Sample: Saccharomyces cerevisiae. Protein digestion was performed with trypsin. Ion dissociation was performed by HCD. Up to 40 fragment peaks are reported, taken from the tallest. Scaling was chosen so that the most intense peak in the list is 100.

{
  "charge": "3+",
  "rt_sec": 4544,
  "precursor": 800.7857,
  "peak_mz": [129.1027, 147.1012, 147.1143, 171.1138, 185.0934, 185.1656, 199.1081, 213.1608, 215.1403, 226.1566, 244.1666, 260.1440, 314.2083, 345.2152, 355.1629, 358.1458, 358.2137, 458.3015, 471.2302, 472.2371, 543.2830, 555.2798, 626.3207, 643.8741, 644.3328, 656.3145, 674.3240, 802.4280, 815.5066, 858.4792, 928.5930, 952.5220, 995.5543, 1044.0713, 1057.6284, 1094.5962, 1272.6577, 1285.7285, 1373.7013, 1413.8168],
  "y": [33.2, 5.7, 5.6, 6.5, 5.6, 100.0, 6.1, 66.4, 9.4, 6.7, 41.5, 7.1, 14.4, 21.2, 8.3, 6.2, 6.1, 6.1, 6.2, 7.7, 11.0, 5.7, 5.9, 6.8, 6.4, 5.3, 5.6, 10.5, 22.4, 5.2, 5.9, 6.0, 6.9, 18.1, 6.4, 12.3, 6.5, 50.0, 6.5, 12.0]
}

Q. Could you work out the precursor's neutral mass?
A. M = (m/z − 1.00728) × 3 = 2399.335 Da.

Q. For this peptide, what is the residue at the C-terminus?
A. Lysine, i.e. K.

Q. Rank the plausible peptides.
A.
#1 VITPSSTVAMKPMELPFIITPK, confident, 99%

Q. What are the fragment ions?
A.
129.1027	y_1-H2O
147.1143	y_1
171.1138	int. VA
185.0934	int. PS
185.1656	a_2
199.1081	int. TP
213.1608	b_2
215.1403	int. IT
226.1566	y_2-H2O
244.1666	y_2
260.1440	int. MK
314.2083	b_3
345.2152	y_3
358.1458	int. PME
358.2137	int. LPF
458.3015	y_4
471.2302	int. PMEL
543.2830	int. PSSTVA
815.5066	y_7
928.5930	y_8
995.5543	y_18++
1044.0713	y_19++
1057.6284	y_9
1094.5962	y_20++
1285.7285	y_11
1413.8168	y_12

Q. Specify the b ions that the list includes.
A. b2 and b3.

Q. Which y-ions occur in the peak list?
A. y1, y2, y3, y4, y7, y8, y9, y11, y12, y18, y19 and y20.

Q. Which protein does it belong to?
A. Carnitine O-acetyltransferase, mitochondrial (CAT2, P32796), residues 409 to 430.